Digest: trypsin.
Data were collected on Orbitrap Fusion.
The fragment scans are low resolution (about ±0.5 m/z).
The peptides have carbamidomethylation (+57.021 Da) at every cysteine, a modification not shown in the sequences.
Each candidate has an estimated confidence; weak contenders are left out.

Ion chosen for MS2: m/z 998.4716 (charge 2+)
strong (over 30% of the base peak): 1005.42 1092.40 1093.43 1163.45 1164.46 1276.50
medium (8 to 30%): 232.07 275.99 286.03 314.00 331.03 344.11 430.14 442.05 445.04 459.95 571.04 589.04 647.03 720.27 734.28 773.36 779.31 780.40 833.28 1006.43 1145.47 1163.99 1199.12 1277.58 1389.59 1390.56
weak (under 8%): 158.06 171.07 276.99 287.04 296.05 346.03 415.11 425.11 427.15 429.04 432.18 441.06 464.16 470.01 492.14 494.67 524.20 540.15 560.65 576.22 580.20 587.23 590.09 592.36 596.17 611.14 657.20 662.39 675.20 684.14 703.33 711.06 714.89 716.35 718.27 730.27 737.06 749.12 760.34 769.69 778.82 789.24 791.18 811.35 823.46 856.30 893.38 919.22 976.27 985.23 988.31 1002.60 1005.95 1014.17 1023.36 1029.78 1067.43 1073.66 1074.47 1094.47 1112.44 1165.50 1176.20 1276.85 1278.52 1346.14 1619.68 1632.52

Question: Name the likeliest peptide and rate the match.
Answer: DCTTELLASPEYGEVVGR (99%)

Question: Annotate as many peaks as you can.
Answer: 232.07: y(2) +GR, 331.03: y(3) +V, 430.14: y(4) +V, 779.31: y(7) +YGE, 1005.42: y(9) +PE, 1092.40: y(10) +S, 1163.45: y(11) +A, 1276.50: y(12) +L, 1389.59: y(13) +L, 1619.68: y(15) +TE, 275.99: b(2) +DC, 720.27: b(6), 833.28: b(7) +L, 158.06: y(1)-NH3, 314.00: y(3)-NH3, 988.31: y(9)-NH3, 1145.47: y(11)-H2O, 459.95: b(4)-H2O, 589.04: b(5)-H2O, 1093.43: y(10)+i, 1390.56: y(13)+i

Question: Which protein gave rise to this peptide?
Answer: Aminotransferase (Tery_3688, Q10YC5), residues 58 to 75.

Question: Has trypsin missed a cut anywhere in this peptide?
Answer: Zero.